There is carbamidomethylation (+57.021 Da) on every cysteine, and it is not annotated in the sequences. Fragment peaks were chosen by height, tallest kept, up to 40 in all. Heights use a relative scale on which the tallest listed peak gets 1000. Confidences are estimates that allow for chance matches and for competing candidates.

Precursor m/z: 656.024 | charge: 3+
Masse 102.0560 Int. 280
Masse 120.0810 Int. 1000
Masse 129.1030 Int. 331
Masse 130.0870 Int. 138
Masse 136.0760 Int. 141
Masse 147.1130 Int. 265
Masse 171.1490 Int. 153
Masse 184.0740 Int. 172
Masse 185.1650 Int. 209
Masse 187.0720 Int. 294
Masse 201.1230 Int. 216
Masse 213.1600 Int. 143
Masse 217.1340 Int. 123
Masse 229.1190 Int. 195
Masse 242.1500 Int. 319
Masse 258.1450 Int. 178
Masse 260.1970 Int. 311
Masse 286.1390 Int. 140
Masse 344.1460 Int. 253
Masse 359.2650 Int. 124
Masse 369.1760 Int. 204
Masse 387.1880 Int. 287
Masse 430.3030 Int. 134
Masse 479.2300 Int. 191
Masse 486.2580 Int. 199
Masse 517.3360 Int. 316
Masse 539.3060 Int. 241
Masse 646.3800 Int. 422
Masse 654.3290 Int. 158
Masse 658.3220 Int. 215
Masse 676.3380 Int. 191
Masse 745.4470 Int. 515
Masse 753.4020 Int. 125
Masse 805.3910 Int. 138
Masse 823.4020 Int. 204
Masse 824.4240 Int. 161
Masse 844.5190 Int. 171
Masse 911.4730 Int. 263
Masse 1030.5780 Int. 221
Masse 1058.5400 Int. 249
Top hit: [+42.0106]-SSKPFSFIGEVVESAVIK
Reliability: 0.99
Intensity explained: 71%
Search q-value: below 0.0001
Species: Neurospora crassa
Observed mass: 1965.050 Da
Peak annotations: 120.0810 F immonium; 745.4470 y7; 646.3800 y6; 129.1030 y1-18; 517.3360 y5; 260.1970 y2; 187.0720 internal-GE; 387.1880 internal-VESA; 102.0560 a1; 147.1130 y1; 1030.5780 y10; 201.1230 internal-EV-28; 658.3220 b6-18; 185.1650 internal-VI-28; 823.4020 b7; 229.1190 internal-EV; 676.3380 b6; 479.2300 internal-PFSF; 258.1450 internal-SAV; 844.5190 y8; 213.1600 internal-VI; 286.1390 internal-GEV; 130.0870 y1-17; 805.3910 b7-18; 430.3030 y4; 359.2650 y3

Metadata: Organism of origin: Neurospora crassa. Conditions of this sample: strain: FGSC 2489; genotype: wild type; medium: Vogel's salts, pre-grown on 2% sucrose; treatment: D-galacturonic acid + L-rhamnose; dose: 1 mM each; time: 2 minute. Protein digestion was performed with trypsin. The data come from Q Exactive.